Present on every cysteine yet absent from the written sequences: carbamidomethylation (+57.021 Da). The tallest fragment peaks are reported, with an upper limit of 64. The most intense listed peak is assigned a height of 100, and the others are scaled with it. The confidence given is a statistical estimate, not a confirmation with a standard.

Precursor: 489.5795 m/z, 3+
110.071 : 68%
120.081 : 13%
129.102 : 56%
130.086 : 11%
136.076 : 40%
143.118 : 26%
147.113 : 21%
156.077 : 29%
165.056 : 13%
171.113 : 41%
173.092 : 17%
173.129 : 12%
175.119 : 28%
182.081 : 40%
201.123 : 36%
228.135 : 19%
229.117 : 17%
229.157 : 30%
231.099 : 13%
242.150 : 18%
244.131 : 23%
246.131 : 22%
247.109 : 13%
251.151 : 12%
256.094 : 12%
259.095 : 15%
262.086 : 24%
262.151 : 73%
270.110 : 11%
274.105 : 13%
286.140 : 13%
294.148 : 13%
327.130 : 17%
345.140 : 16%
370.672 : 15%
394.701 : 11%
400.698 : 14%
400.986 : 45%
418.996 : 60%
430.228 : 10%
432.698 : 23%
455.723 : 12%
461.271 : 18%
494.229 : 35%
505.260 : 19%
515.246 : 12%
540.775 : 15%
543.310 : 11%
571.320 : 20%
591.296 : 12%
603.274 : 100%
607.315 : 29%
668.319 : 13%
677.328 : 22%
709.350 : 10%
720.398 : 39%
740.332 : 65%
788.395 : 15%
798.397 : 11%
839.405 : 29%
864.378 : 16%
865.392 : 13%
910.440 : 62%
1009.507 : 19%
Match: LGDTAVAVHPEDSR
Assignment confidence: confident, 99%
PTMs: none
Calculated mass: 1465.7161 Da
Explained intensity: 43%
Bonds covered: 11 of 13
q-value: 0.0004
Source protein: Valine--tRNA ligase (vars1, F1Q740)
Position in protein: 545-558
Neutral mass: 1465.717 Da
Specificity: one end was not made by the enzyme
Peak annotations: H immonium 110.071, a2+ 143.118, b2+ 171.113, y1+ 175.119, int AVA 242.150, int GDT-H2O 256.094, y2+ 262.151, int GDT 274.105, b3+ 286.140, int GDTA 345.140, y6++ 370.672, y8++ 455.723, y9++ 505.260, y10++ 540.775, y11++ 591.296, y5+ 603.274, y13-H2O++ 668.319, y13++ 677.328, y6+ 740.332, y7+ 839.405, y8+ 910.440, y9+ 1009.507

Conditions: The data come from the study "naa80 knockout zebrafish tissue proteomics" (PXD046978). The analysed material came from Danio rerio. Sample details: material: gut; genotype: wild type. Enzyme: trypsin. These are HCD spectra acquired on Orbitrap Exploris 480.